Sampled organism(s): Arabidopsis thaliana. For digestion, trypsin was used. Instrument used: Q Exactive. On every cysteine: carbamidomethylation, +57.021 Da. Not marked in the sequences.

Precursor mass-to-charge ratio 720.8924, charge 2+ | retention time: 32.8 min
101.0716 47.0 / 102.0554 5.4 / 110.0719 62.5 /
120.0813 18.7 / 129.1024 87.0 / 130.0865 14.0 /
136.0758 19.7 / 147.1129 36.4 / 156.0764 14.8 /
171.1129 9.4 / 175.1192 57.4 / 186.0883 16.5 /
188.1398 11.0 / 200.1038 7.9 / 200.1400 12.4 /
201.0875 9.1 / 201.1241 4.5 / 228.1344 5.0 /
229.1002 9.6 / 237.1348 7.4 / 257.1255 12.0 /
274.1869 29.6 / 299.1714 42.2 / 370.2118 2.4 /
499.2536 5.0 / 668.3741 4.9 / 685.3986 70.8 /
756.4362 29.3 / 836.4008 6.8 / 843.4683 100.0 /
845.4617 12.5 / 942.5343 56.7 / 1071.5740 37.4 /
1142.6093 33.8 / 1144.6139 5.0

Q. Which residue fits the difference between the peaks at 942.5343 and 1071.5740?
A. For a gap of 129.0397, the match is glutamate (E), with residue mass 129.0426.

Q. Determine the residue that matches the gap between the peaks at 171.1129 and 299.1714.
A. The gap equals 128.0585 and corresponds to glutamine (Q), which has a residue mass of 128.0586.

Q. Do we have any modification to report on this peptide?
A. No, none.

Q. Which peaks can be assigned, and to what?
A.
y1 +R: 175.1192
y2 +V: 274.1869
y6: 685.3986
y7 +A: 756.4362
y8 +S: 843.4683
y9 +V: 942.5343
y10 +E: 1071.5740
y11 +A: 1142.6093
b2 +LG: 171.1129
b3 +Q: 299.1714
b4 +A: 370.2118
b5 +E: 499.2536
y6-NH3: 668.3741
int(GQ): 186.0883
int(QA): 200.1038
int(AE): 201.0875
int(GQA): 257.1255
imm. Q: 101.0716
imm. E: 102.0554

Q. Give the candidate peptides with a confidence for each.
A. LGQAEVSAPGKEVR
Certainty: confident, 99%

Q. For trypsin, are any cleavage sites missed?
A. Number missed: 1, directly after K11.

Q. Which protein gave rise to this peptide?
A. Hyperosmolality-gated Ca2+ permeable channel 2.4 (OSCA2.4, F4I248), residues 283 to 296; number of other genes with the same peptide: 2.